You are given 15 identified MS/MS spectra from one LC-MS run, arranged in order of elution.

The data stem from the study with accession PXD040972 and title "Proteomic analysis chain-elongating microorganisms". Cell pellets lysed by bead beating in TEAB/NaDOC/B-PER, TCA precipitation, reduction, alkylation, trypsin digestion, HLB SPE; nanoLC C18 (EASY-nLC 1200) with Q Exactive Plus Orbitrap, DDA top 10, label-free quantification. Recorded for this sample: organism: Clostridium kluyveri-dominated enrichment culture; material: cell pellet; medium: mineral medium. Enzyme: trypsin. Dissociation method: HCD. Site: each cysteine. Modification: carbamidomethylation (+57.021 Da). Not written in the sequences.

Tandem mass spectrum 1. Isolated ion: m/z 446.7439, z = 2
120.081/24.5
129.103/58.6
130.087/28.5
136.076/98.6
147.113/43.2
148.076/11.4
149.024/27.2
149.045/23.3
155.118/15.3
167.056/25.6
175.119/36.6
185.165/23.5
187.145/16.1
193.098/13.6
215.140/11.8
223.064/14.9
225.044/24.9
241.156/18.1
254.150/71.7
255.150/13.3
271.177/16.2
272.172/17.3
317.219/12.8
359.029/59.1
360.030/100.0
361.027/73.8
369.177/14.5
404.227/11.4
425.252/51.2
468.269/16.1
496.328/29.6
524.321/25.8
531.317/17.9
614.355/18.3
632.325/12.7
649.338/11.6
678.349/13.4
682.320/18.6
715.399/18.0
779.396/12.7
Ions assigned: 147.113 is y1, 317.219 is y3, 531.317 is y5, 678.349 is y6, 779.396 is y7, 215.140 is b2, 129.103 is y1-18, 130.087 is y1-17, 614.355 is y6-64, 715.399 is y7-64, 187.145 is a2
Peptide: ITM(ox)VDAVK
Chance of being right: 90%
Calculated mass: 891.4736 Da
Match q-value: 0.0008
Observed mass: 891.473 Da
Residues whose order the peaks leave open: V4-D5, A6-V7

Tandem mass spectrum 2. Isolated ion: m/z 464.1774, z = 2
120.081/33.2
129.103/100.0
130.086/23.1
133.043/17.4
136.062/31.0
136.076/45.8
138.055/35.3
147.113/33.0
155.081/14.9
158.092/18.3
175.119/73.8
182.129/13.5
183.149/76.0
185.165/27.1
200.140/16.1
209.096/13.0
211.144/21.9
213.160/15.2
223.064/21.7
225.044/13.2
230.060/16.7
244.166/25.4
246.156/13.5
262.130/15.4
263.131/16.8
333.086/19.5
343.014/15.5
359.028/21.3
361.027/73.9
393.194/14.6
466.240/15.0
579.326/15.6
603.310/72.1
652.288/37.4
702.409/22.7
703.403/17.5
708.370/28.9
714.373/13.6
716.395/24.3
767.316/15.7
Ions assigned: 175.119 is y1, 393.194 is y3, 652.288 is y6, 767.316 is y7, 333.086 is b3, 158.092 is y1-17, 133.043 is a1
Peptide: CDGMASMR
Chance of being right: 98%
Calculated mass: 926.3408 Da
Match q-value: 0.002
Observed mass: 926.340 Da
Residues whose order the peaks leave open: M4-A5, S6-M7

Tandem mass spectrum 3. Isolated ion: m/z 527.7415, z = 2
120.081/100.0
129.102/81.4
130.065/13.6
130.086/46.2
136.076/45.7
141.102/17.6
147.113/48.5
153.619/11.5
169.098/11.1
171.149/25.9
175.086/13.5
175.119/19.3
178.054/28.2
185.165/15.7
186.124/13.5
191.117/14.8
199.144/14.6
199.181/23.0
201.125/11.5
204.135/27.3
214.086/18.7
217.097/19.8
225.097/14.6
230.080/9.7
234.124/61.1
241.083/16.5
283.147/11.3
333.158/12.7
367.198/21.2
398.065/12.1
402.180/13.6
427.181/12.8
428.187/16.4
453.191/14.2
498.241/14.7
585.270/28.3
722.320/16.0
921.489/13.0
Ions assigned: 147.113 is y1, 204.135 is y2, 367.198 is y3, 498.241 is y4, 585.270 is y5, 722.320 is y6, 333.158 is b3, 129.102 is y1-18, 130.086 is y1-17, 186.124 is y2-18, 453.191 is b4-17, 234.124 is a2, 225.097 is internal HS, 120.081 is Imm-F, 136.076 is Imm-Y
Peptide: NFAHSMYGK
Chance of being right: 99%
Calculated mass: 1053.4702 Da
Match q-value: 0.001
Observed mass: 1053.468 Da
Residues whose order the peaks leave open: N1-A3

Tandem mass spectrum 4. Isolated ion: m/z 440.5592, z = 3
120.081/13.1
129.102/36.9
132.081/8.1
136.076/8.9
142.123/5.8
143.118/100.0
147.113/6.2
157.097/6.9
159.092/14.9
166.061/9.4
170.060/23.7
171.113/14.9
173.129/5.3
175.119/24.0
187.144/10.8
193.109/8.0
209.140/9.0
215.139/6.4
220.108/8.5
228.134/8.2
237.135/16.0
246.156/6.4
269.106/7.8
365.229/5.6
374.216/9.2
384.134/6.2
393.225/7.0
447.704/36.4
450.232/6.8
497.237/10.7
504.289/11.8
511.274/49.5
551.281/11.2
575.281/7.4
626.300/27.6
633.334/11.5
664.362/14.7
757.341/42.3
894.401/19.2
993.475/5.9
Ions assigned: 175.119 is y1, 246.156 is y2, 374.216 is y3, 511.274 is y4, 626.300 is y5, 757.341 is y6, 894.401 is y7, 447.704 is y7^2, 993.475 is y8, 497.237 is y8^2, 575.281 is y10^2, 171.113 is b2, 228.134 is b3, 143.118 is a2, 129.102 is internal GV-28, 157.097 is internal GV, 209.140 is internal VH-28, 237.135 is internal VH, 269.106 is internal HM, 384.134 is internal HMD, 393.225 is internal GVVH
Peptide: GLGVVHMDHQAR
Chance of being right: 99%
Calculated mass: 1318.6564 Da
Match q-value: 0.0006
Observed mass: 1318.656 Da
Residues whose order the peaks leave open: G1-L2

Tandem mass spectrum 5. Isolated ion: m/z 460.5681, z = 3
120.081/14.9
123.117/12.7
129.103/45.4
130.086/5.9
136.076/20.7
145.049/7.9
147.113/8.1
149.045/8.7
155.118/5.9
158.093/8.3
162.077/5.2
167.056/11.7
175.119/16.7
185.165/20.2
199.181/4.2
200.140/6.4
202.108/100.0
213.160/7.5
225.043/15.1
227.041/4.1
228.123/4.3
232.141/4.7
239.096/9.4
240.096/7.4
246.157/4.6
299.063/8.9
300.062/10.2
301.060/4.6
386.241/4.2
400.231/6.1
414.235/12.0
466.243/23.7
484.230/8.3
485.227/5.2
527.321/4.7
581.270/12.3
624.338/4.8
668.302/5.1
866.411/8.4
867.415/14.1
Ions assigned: 175.119 is y1, 246.157 is y2, 466.243 is y4, 581.270 is y5, 668.302 is y6, 414.235 is b4, 527.321 is b5, 158.093 is y1-17, 624.338 is b6-17, 386.241 is a4, 136.076 is Imm-Y
Peptide: KGEVINASDGYAR
Chance of being right: 99%
Calculated mass: 1378.6841 Da
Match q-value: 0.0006
Observed mass: 1378.682 Da
Residues whose order the peaks leave open: K1-V4, N6-A7, G10-Y11

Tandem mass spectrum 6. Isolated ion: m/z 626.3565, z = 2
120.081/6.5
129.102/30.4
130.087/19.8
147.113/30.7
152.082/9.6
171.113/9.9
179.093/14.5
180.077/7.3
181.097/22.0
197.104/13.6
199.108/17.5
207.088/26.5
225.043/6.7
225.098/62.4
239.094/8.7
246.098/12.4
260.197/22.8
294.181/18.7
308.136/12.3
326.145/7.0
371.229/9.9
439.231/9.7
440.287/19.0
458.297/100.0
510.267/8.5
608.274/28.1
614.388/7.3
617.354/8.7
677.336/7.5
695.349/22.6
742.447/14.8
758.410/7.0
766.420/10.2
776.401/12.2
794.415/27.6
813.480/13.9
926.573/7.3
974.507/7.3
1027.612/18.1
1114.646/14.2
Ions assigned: 147.113 is y1, 260.197 is y2, 458.297 is y4, 614.388 is y6, 742.447 is y8, 813.480 is y9, 926.573 is y10, 1027.612 is y11, 1114.646 is y12, 225.098 is b2, 326.145 is b3, 439.231 is b4, 510.267 is b5, 695.349 is b8, 794.415 is b9, 129.102 is y1-18, 130.087 is y1-17, 440.287 is y4-18, 207.088 is b2-18, 308.136 is b3-18, 677.336 is b8-18, 776.401 is b9-18, 974.507 is b11-18, 197.104 is a2, 766.420 is a9, 617.354 is precursor-18^2, 171.113 is internal PT-28, 181.097 is internal PT-18, 199.108 is internal PT
Peptide: HSTLAGAGVPTIK
Chance of being right: 99%
Calculated mass: 1250.6983 Da
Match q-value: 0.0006
Observed mass: 1250.698 Da
Residues whose order the peaks leave open: G6-A7, P10-T11

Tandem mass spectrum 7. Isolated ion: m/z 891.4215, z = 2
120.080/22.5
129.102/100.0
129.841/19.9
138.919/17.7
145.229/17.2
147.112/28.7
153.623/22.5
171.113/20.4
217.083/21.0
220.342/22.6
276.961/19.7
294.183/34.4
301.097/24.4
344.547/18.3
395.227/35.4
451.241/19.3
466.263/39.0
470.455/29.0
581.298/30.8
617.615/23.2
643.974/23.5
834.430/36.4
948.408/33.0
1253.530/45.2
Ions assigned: 147.112 is y1, 294.183 is y2, 395.227 is y3, 466.263 is y4, 581.298 is y5, 834.430 is y8, 1253.530 is y12, 948.408 is b9, 129.102 is y1-18, 217.083 is internal SE, 120.080 is Imm-F
Peptide: KLSEASCGDGPVDATFK
Chance of being right: 90%
Calculated mass: 1780.8302 Da
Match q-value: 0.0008
Observed mass: 1780.828 Da
Residues whose order the peaks leave open: K1-A5, S6-D9, G10-V12

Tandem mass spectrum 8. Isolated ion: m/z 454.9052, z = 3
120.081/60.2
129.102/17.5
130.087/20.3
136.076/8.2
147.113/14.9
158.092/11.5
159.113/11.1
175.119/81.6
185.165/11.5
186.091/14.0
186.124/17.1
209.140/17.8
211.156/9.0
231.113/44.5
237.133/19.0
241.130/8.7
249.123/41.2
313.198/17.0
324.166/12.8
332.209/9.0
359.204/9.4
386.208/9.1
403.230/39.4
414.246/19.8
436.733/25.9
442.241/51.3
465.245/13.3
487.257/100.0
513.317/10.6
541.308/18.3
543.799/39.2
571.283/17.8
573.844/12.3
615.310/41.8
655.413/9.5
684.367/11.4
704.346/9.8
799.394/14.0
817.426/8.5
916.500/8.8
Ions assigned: 175.119 is y1, 403.230 is y3, 615.310 is y5, 386.208 is y6^2, 436.733 is y7^2, 487.257 is y8^2, 543.799 is y9^2, 158.092 is y1-17, 249.123 is a2, 359.204 is internal TTR, 120.081 is Imm-F
Peptide: EFITTRPDIDR
Chance of being right: 99%
Calculated mass: 1361.6939 Da
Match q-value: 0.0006
Observed mass: 1361.694 Da
Residues whose order the peaks leave open: E1-F2, P7-D8, I9-D10

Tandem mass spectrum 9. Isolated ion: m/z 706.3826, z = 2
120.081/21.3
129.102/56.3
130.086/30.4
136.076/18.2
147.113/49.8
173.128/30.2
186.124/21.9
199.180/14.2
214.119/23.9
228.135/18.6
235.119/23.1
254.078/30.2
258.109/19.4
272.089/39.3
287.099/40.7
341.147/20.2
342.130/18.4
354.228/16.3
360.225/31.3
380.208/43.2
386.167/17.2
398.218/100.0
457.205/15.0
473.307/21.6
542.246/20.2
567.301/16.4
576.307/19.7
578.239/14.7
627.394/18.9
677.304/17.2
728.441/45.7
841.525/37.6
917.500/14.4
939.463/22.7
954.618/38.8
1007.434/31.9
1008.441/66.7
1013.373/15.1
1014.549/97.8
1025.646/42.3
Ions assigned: 147.113 is y1, 360.225 is y3, 473.307 is y4, 917.500 is y8, 1014.549 is y9, 576.307 is y10^2, 398.218 is b3, 939.463 is b8, 129.102 is y1-18, 130.086 is y1-17, 567.301 is y10-18^2, 380.208 is b3-18, 342.130 is internal PED, 542.246 is internal PEDTV, 120.081 is Imm-F
Peptide: LFHPEDTVINVK
Chance of being right: 99%
Calculated mass: 1410.7507 Da
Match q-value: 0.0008
Observed mass: 1410.751 Da
Residues whose order the peaks leave open: L1-F2, E5-V8, N10-V11

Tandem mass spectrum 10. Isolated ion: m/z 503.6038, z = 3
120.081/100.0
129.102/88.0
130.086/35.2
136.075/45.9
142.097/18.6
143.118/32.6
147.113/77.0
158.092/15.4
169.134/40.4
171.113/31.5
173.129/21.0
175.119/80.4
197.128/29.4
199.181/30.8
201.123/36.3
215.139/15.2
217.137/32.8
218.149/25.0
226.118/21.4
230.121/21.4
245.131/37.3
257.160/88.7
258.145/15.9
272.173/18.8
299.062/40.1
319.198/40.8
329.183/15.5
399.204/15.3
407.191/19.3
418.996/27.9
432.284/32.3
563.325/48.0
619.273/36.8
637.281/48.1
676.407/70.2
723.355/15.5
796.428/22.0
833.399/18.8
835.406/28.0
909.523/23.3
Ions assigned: 147.113 is y1, 218.149 is y2, 319.198 is y3, 432.284 is y4, 563.325 is y5, 676.407 is y6, 407.191 is b3, 637.281 is b5, 833.399 is b7, 129.102 is y1-18, 130.086 is y1-17, 201.123 is y2-17, 226.118 is b2-18, 619.273 is b5-18, 136.075 is Imm-Y
Peptide: KDYETPVIMLTAK
Chance of being right: 99%
Calculated mass: 1507.7956 Da
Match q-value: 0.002
Observed mass: 1507.790 Da
Residues whose order the peaks leave open: K1-Y3, E4-T5, P6-V7

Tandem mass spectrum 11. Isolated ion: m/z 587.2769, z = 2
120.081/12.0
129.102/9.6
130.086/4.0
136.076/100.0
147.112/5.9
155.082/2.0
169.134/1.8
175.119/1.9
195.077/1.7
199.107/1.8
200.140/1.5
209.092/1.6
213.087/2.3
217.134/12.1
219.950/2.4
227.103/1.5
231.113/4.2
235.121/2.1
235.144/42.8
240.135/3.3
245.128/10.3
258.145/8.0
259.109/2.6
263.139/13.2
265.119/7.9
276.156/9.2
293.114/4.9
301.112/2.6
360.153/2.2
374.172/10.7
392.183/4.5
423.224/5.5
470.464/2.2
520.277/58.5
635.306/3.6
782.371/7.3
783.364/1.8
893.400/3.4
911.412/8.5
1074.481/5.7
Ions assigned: 147.112 is y1, 276.156 is y2, 423.224 is y3, 520.277 is y4, 635.306 is y5, 782.371 is y6, 911.412 is y7, 1074.481 is y8, 263.139 is b2, 392.183 is b3, 129.102 is y1-18, 130.086 is y1-17, 258.145 is y2-18, 893.400 is y7-18, 245.128 is b2-18, 374.172 is b3-18, 235.144 is a2, 213.087 is internal DP, 265.119 is internal YE-28, 293.114 is internal YE, 360.153 is internal FDP, 120.081 is Imm-F, 136.076 is Imm-Y
Peptide: VYEFDPFEK
Chance of being right: 99%
Calculated mass: 1172.5390 Da
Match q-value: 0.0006
Observed mass: 1172.539 Da
Residues whose order the peaks leave open: none

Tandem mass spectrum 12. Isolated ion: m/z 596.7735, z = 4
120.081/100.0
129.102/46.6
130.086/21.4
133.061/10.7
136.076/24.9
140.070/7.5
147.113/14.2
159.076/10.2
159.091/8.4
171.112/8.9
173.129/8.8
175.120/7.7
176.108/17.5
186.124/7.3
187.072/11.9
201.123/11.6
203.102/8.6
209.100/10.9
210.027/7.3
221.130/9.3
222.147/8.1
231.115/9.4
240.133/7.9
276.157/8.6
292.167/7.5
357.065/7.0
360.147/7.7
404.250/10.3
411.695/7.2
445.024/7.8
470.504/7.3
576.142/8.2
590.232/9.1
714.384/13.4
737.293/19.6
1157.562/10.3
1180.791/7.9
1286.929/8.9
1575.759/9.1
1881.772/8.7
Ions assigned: 147.113 is y1, 276.157 is y2, 404.250 is y3, 714.384 is y5, 1157.562 is y9, 590.232 is b5, 737.293 is b6, 129.102 is y1-18, 130.086 is y1-17, 360.147 is b6-18^2, 159.076 is internal EG-28, 186.124 is internal GK, 187.072 is internal EG, 292.167 is internal YK, 120.081 is Imm-F, 136.076 is Imm-Y
Peptide: DCGKEFIFTEGEQEFYKEK
Chance of being right: 90%
Calculated mass: 2383.0678 Da
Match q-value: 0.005
Observed mass: 2383.065 Da
Residues whose order the peaks leave open: D1-E5, I7-E10, G11-E14, F15-Y16

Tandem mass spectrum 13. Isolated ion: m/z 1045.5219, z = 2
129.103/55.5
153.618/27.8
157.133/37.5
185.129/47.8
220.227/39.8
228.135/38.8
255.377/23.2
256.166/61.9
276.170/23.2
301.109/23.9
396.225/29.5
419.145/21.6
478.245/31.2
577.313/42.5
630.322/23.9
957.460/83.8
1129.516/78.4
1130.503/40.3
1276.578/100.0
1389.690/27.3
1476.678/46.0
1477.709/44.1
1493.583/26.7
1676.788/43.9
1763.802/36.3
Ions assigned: 276.170 is y2, 478.245 is y4, 577.313 is y5, 957.460 is y8, 1129.516 is y10, 1276.578 is y11, 1476.678 is y13, 185.129 is b2, 256.166 is b3, 396.225 is b5-18, 157.133 is a2
Peptide: AIAASSLSIFGDHQDVMATR
Chance of being right: 99%
Calculated mass: 2089.0262 Da
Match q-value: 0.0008
Observed mass: 2089.029 Da
Residues whose order the peaks leave open: A1-I2, A4-L7, S8-I9, G11-D12, H13-D15, M17-A18, T19-R20

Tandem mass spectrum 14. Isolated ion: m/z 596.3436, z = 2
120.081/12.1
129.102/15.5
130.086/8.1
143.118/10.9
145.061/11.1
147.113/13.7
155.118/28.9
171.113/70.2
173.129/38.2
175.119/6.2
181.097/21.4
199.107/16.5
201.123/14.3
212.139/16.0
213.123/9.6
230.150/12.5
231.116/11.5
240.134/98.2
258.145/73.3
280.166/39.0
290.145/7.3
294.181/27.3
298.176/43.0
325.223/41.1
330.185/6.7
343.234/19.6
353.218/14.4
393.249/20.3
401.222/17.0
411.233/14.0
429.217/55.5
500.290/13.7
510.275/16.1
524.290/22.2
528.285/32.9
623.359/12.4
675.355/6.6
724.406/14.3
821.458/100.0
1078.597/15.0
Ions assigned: 147.113 is y1, 294.181 is y2, 393.249 is y3, 524.290 is y4, 623.359 is y5, 724.406 is y6, 821.458 is y7, 411.233 is y7^2, 1078.597 is y10, 171.113 is b2, 258.145 is b3, 129.102 is y1-18, 130.086 is y1-17, 240.134 is b3-18, 353.218 is b4-18, 143.118 is a2, 230.150 is a3, 145.061 is internal GS, 173.129 is internal SI-28, 181.097 is internal PT-18, 199.107 is internal PT, 201.123 is internal SI, 231.116 is internal VM, 280.166 is internal SIP-18, 298.176 is internal SIP, 330.185 is internal VMV, 429.217 is internal PTVM, 528.285 is internal PTVMV, 675.355 is internal PTVMVF, 120.081 is Imm-F
Peptide: IGSIPTVMVFK
Chance of being right: 99%
Calculated mass: 1190.6733 Da
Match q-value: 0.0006
Observed mass: 1190.673 Da
Residues whose order the peaks leave open: none

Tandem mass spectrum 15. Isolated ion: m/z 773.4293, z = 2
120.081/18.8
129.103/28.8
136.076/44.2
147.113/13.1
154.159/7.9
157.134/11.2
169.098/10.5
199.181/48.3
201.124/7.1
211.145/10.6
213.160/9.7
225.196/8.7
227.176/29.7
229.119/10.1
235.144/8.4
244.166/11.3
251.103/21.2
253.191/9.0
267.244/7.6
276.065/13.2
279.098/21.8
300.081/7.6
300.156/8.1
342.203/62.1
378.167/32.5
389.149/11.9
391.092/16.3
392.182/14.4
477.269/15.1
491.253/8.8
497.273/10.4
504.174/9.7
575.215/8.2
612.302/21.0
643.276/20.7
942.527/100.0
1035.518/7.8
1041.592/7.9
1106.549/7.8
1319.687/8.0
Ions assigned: 147.113 is y1, 942.527 is y9, 1041.592 is y10, 1319.687 is y12, 227.176 is b2, 342.203 is b3, 129.103 is y1-18, 201.124 is y2-17, 199.181 is a2, 169.098 is internal PA, 229.119 is internal ID, 251.103 is internal DY-28, 279.098 is internal DY, 300.156 is internal DLA, 378.167 is internal DYV, 392.182 is internal IDY, 491.253 is internal IDYV, 497.273 is internal PASLQ, 612.302 is internal PASLQD, 136.076 is Imm-Y
Peptide: IIDYVPASLQDLAK
Chance of being right: 90%
Calculated mass: 1544.8450 Da
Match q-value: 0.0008
Observed mass: 1544.844 Da
Residues whose order the peaks leave open: P6-A13